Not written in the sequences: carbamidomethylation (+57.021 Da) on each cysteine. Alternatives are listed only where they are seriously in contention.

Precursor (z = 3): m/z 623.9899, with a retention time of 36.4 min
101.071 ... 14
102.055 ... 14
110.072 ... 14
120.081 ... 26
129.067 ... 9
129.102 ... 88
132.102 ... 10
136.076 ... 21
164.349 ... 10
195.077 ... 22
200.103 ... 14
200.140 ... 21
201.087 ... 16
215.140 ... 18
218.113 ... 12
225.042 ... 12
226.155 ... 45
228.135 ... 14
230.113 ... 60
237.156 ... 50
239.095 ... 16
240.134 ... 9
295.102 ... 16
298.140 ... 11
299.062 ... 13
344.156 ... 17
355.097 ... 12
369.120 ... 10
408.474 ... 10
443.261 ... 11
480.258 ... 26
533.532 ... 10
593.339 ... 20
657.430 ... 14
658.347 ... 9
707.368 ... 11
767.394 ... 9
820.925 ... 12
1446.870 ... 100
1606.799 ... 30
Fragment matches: 218.113 (y2 +QA); 443.261 (y4 +PK); 658.347 (y6 +TN); 707.368 (y12^2+); 820.925 (y14^2+ +NI); 230.113 (b2 +TQ); 344.156 (b3 +N); 200.103 (y2-H2O); 201.087 (y2-NH3); 101.071 (immonium Q); 120.081 (immonium F)
Putative IDs:
- TQNIFFM[Oxidation]SKVTNPKQA (prob. 90%)
Modified residues: oxidation on M7
Molecular formula: C83H132N22O25S
Calculated monoisotopic mass: 1868.9455 Da
Precursor error: +1.3 ppm
Share of listed intensity explained: 24%
Backbone bonds with an ion: 6 of 15
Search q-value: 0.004
Protein: Alpha-1-antichymotrypsin (SERPINA3, P01011)
Protein positions: 408-423
Taxon: Homo sapiens
Observed mass: 1868.948 Da
Order not shown by the fragments: T1-Q2, F5-V10, T11-N12, P13-K14, Q15-A16

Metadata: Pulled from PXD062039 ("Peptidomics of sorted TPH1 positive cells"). The sample material stems from Homo sapiens. These are peptides measured without any protease digest. Data acquired on Q Exactive.